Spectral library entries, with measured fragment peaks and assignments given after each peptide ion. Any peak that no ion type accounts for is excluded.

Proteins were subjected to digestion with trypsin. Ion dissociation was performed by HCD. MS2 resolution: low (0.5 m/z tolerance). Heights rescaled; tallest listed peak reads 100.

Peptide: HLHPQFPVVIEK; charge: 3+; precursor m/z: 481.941
[
120.2 = 29 "F immonium"
129.2 = 40 "y1-H2O"
147.1 = 30 "y1"
223.2 = 9 "a2"
243.1 = 7 "b4++"
251.2 = 54 "b2"
258.2 = 28 "y2-H2O"
276.2 = 29 "y2"
307.3 = 29 "b5++"
370.3 = 100 "b3-H2O"
371.3 = 26 "b3-H2O M+1"
380.7 = 16 "b6++"
388.3 = 26 "b3"
416.4 = 15 "y7++"
429.3 = 10 "b7++"
488.4 = 16 "y4"
569.4 = 7 "y5-H2O"
587.5 = 7 "y5"
684.6 = 18 "y6"
760.5 = 19 "b6"
956.7 = 7 "b8"
]
ID confidence: secure, 99%